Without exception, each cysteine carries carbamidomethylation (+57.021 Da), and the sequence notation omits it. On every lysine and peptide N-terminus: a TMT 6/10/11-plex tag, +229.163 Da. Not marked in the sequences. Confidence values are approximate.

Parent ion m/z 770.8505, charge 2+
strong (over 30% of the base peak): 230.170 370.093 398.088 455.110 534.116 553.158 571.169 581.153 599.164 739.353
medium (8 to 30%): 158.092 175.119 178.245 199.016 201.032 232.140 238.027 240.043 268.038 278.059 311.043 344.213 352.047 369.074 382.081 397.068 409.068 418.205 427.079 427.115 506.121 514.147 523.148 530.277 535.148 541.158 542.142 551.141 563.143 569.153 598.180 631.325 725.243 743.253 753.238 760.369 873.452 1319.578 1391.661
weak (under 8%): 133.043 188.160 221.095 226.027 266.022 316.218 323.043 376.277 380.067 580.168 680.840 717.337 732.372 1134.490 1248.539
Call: NGETELCM(ox)EGR 0.90
PTMs: oxidation on M8 | Formula: C57[13C]4H102N17[15N]O24S2 | Precursor mass error: +0.3 ppm | Explained intensity: 16% | Backbone bonds with an ion: 7 of 10 | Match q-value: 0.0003 | Species: Homo sapiens | Order not shown by the fragments: G2-E3, C7-E9
Identified fragments:
- 133.04: immonium C(cam)
- 158.09: y1-NH3
- 175.12: y1
- 230.17: whole tag
- 232.14: y2
- 316.22: a1
- 344.21: b1
- 530.28: b3
- 631.33: b4
- 717.34: y6-CH4SO
- 732.37: a5
- 760.37: b5
- 873.45: b6

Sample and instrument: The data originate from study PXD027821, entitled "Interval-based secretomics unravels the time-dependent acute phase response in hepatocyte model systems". Species of origin: Homo sapiens. The study measures time-resolved protein secretion of the hepatocyte cell lines HepG2 and HepaRG after acute-phase stimulation with IL1b or IL6, using short serum-free collection windows over several days. It also tests ADAM and matrix metalloprotease inhibitors, such as TAPI-0, for their effect on cell surface shedding. Samples were multiplexed with TMT labels. Experimental condition: material: secretome (cell culture supernatant). Proteins were subjected to digestion with trypsin. Spectra from Q Exactive.